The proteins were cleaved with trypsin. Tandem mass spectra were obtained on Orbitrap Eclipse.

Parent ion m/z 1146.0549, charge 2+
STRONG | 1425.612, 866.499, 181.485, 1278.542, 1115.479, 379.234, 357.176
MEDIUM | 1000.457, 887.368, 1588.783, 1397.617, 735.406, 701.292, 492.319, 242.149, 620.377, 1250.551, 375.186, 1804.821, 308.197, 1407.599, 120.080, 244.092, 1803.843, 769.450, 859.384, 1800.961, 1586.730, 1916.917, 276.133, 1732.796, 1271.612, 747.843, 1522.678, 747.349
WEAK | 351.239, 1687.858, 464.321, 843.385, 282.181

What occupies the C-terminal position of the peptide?
Leucine or isoleucine (L/I).

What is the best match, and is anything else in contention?
FSEAEHWLDYFPPLAIQDL
Match confidence: confident, 99%

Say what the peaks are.
b11 1425.612
y8 866.499
b10 1278.542
b9 1115.479
internal PPLA 379.234
y3-H2O 357.176
b8 1000.457
b7 887.368
a11 1397.617
b6 701.292
internal PPLAI 492.319
internal IQ 242.149
internal PPLAIQ 620.377
a10 1250.551
y3 375.186
internal PPL 308.197
b11-H2O 1407.599
Imm-F 120.080
internal QD 244.092
b15 1803.843
y7 769.450
b16 1916.917
b14 1732.796
b12 1522.678
internal PLA 282.181

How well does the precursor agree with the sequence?
Theoretical m/z = 1146.0546, thus error = +0.3 ppm.